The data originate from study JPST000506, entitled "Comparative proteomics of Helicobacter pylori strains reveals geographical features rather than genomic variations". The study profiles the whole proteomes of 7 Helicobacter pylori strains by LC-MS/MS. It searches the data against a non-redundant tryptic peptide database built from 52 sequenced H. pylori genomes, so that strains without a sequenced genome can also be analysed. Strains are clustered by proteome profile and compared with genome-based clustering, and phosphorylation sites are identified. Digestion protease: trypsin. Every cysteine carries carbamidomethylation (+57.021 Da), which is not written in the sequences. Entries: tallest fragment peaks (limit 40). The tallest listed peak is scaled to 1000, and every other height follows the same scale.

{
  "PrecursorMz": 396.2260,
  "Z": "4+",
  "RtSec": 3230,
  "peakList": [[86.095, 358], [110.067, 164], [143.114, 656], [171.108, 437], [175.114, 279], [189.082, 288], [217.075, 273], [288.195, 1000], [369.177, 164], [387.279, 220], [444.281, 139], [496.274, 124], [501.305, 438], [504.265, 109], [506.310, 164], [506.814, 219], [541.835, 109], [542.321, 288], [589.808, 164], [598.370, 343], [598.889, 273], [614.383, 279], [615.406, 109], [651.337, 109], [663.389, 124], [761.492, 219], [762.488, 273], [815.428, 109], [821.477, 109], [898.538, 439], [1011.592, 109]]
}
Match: GLSELALHFLGGVLR
Match confidence: 90%
Modifications: none | Elemental formula: C73H120N20O19 | Mass error: -18.3 ppm | Intensity explained: 29% | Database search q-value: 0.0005 | Precursor neutral mass: 1580.875 Da | Stretches of unproven order: G1-E4, H8-L10, V13-R15
Assignments:
m/z 387.279: y3
m/z 501.305: y5
m/z 898.538: y8
m/z 1011.592: y9
m/z 506.310: y9^2
m/z 541.835: y10^2
m/z 598.370: y11^2
m/z 369.177: b4-H2O
m/z 86.095: L/I immonium